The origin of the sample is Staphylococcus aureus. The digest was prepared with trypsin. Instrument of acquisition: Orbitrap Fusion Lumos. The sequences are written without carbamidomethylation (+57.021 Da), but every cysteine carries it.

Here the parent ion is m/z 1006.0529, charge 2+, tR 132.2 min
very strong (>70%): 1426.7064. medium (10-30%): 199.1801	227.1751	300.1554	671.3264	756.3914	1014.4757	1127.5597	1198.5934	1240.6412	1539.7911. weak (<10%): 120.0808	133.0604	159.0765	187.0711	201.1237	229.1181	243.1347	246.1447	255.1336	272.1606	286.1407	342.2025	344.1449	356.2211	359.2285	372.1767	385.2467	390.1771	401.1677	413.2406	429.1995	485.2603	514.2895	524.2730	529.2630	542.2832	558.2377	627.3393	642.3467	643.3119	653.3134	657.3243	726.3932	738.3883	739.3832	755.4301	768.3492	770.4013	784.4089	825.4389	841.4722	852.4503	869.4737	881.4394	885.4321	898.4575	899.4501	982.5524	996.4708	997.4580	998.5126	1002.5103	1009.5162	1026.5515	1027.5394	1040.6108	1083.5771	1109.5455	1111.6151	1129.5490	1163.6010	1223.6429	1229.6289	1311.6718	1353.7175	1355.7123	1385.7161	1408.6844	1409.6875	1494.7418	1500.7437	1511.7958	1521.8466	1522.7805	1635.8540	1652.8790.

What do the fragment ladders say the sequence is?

The precursor sits at m/z 1006.0529 with charge 2+, so the neutral mass is 2010.091 Da.

y ladder, read from the C-terminal end, beginning with water plus a proton (19.018):
y1 133.0604: +114.0426 = N
y2 246.1447: +113.0843 = L/I
y3 359.2285: +113.0838 = L/I
What is left from the last y ion to MH+: 1651.87 = residues left unassigned

From the N-terminus, the b series, with one proton (1.007) as its origin:
b 187.0711: +186.0638 = a gap consistent with W, or A + D, or E + G
b 300.1554: +113.0843 = L/I
b 413.2406: +113.0852 = L/I
b 542.2832: +129.0426 = E
b 671.3264: +129.0432 = E
b 784.4089: +113.0825 = L/I
b 898.4575: +114.0486 = N
b 1026.5515: +128.0940 = K
b 1083.5771: +57.0256 = G
b 1198.5934: +115.0163 = D
b 1311.6718: +113.0784 = L/I
b 1426.7064: +115.0346 = D
b 1539.7911: +113.0847 = L/I
b 1652.8790: +113.0879 = L/I
End of the b ladder to MH+ - H2O: 340.21 = residues left unassigned

These steps get as far as <gap 186.0638>LLEELNKGDLDLLLLN, leaving the gaps open. L is written for L/I.

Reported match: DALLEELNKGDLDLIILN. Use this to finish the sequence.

DA accounts for the 186.0638 gap (calc. 186.064).
Whole peptide: calculated 2010.088 Da, measured 2010.091.

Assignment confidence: high
Matched peaks:
1426.7064,b13
1539.7911,b14
1198.5934,b11
300.1554,b3
671.3264,b6
199.1801,internal LL-CO
227.1751,internal LL
413.2406,b4
246.1447,y2
784.4089,b7
542.2832,b5
1311.6718,b12
1409.6875,b13-NH3
229.1181,y2-NH3
1408.6844,b13-H2O
133.0604,y1
187.0711,b2
1522.7805,b14-NH3
1511.7958,a14
1083.5771,b10
1635.8540,b15-NH3
1652.8790,b15
898.4575,b8
342.2025,y3-NH3
372.1767,internal LEE
286.1407,internal GDL
272.1606,a3
359.2285,y3
1026.5515,b9
401.1677,internal GDLD
1009.5162,b9-NH3
243.1347,internal LE
524.2730,b5-H2O
356.2211,internal LLE
653.3134,b6-H2O
385.2467,a4
485.2603,internal LLEE
344.1449,internal DLD
770.4013,b14^2+
514.2895,a5
159.0765,a2